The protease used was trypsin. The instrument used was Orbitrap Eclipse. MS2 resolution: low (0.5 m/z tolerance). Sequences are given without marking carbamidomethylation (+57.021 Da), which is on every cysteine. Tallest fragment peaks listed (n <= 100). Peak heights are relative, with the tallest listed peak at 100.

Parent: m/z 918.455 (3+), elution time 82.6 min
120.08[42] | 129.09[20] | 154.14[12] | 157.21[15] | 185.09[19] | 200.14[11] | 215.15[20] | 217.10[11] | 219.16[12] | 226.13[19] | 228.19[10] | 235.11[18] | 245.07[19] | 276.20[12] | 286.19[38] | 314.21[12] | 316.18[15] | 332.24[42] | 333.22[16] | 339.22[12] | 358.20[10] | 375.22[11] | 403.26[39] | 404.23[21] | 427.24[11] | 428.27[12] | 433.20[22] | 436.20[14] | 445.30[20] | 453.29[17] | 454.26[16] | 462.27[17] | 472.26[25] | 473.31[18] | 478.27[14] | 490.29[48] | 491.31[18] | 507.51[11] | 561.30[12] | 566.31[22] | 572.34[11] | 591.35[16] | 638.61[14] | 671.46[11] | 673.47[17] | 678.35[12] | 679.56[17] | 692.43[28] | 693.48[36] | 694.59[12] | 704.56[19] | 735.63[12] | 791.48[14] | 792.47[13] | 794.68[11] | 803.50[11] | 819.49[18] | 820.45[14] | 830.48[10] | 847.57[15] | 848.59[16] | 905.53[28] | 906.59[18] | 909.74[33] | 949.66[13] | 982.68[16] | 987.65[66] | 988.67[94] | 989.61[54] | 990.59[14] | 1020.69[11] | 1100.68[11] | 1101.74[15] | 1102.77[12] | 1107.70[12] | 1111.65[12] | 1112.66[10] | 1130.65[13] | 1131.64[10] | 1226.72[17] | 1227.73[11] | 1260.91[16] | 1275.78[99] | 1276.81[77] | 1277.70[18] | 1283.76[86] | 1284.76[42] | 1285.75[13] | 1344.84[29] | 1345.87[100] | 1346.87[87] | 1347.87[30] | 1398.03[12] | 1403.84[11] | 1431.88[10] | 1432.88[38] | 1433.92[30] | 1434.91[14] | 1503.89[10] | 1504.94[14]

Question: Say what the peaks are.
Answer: y4 = 490.29, y5 = 591.35, y6 = 704.56, y7 = 819.49, y8 = 982.68, y9 = 1111.65, y10 = 1226.72, y11 = 1283.76, b2 = 235.11, b4 = 478.27, b6 = 678.35, b8 = 905.53, b8^2 = 453.29, b10 = 1130.65, b12^2 = 679.56, y1-H2O = 129.09, b2-H2O = 217.10, b3-NH3 = 332.24, b5-H2O = 561.30, y4 iso1 = 491.31, b8 iso1 = 906.59, b10 iso1 = 1131.64, y10 iso1 = 1227.73, y11 iso1 = 1284.76

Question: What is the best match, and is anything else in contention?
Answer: SM[Oxidation]NETVKVPQLNIGDEYDITELTK 0.99

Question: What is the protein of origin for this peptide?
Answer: Dihydrolipoamide acetyltransferase component of pyruvate dehydrogenase complex (TGME49_319920, A0A125YJJ9), residues 444 to 467.

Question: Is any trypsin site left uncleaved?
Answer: 1 (after K7).